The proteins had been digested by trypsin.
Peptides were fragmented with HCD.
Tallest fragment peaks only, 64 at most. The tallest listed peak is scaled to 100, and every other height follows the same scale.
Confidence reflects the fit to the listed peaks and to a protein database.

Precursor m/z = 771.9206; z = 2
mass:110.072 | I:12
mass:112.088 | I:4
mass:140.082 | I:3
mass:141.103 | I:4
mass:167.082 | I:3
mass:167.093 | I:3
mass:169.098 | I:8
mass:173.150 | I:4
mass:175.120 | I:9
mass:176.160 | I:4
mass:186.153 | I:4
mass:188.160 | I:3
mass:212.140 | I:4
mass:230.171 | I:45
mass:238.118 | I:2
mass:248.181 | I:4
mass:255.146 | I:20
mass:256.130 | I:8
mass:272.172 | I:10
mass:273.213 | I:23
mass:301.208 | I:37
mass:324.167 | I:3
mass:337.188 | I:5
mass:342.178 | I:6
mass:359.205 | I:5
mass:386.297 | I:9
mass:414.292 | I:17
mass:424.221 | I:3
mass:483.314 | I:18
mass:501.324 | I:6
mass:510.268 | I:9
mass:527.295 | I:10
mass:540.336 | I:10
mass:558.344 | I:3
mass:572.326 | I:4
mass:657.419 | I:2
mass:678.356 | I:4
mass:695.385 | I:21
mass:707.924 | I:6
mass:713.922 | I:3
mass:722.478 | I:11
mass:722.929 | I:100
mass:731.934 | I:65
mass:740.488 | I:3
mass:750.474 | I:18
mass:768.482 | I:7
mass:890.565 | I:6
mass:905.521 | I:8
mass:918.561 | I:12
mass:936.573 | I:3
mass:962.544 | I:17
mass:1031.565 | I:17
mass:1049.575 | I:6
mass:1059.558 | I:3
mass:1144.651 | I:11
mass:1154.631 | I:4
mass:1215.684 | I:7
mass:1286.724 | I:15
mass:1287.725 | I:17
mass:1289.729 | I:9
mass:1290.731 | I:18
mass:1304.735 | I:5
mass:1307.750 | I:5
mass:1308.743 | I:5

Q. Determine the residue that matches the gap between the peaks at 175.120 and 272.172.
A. Peak-to-peak difference 97.052; matches proline (P), residue mass 97.053.

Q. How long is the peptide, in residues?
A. The peptide is 13 residues long.

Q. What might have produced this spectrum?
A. (tmt)-AIS(ph)GPLPAPASPR 99%

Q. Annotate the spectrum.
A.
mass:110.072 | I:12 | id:none
mass:112.088 | I:4 | id:imm(R-NH3)
mass:140.082 | I:3 | id:none
mass:141.103 | I:4 | id:internal-PA-CO
mass:167.082 | I:3 | id:none
mass:167.093 | I:3 | id:none
mass:169.098 | I:8 | id:internal-PA
mass:173.150 | I:4 | id:none
mass:175.120 | I:9 | id:y1
mass:176.160 | I:4 | id:none
mass:186.153 | I:4 | id:none
mass:188.160 | I:3 | id:none
mass:212.140 | I:4 | id:none
mass:230.171 | I:45 | id:cleaved tag
mass:238.118 | I:2 | id:internal-PAS-H2O
mass:248.181 | I:4 | id:none
mass:255.146 | I:20 | id:y2-NH3
mass:256.130 | I:8 | id:internal-PAS
mass:272.172 | I:10 | id:y2
mass:273.213 | I:23 | id:a1
mass:301.208 | I:37 | id:b1
mass:324.167 | I:3 | id:none
mass:337.188 | I:5 | id:internal-PAPA
mass:342.178 | I:6 | id:y3-NH3
mass:359.205 | I:5 | id:y3
mass:386.297 | I:9 | id:a2
mass:414.292 | I:17 | id:b2
mass:424.221 | I:3 | id:internal-PAPAS
mass:483.314 | I:18 | id:b3-H3PO4
mass:501.324 | I:6 | id:none
mass:510.268 | I:9 | id:y5-NH3
mass:527.295 | I:10 | id:y5
mass:540.336 | I:10 | id:b4-H3PO4
mass:558.344 | I:3 | id:none
mass:572.326 | I:4 | id:none
mass:657.419 | I:2 | id:none
mass:678.356 | I:4 | id:y7-NH3
mass:695.385 | I:21 | id:y7
mass:707.924 | I:6 | id:none
mass:713.922 | I:3 | id:none
mass:722.478 | I:11 | id:none
mass:722.929 | I:100 | id:precursor-H3PO4++
mass:731.934 | I:65 | id:none
mass:740.488 | I:3 | id:none
mass:750.474 | I:18 | id:b6-H3PO4
mass:768.482 | I:7 | id:none
mass:890.565 | I:6 | id:none
mass:905.521 | I:8 | id:y9
mass:918.561 | I:12 | id:b8-H3PO4
mass:936.573 | I:3 | id:none
mass:962.544 | I:17 | id:y10
mass:1031.565 | I:17 | id:y11-H3PO4
mass:1049.575 | I:6 | id:none
mass:1059.558 | I:3 | id:none
mass:1144.651 | I:11 | id:y12-H3PO4
mass:1154.631 | I:4 | id:none
mass:1215.684 | I:7 | id:none
mass:1286.724 | I:15 | id:none
mass:1287.725 | I:17 | id:none
mass:1289.729 | I:9 | id:none
mass:1290.731 | I:18 | id:none
mass:1304.735 | I:5 | id:none
mass:1307.750 | I:5 | id:none
mass:1308.743 | I:5 | id:none

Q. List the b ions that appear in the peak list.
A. b1 and b2.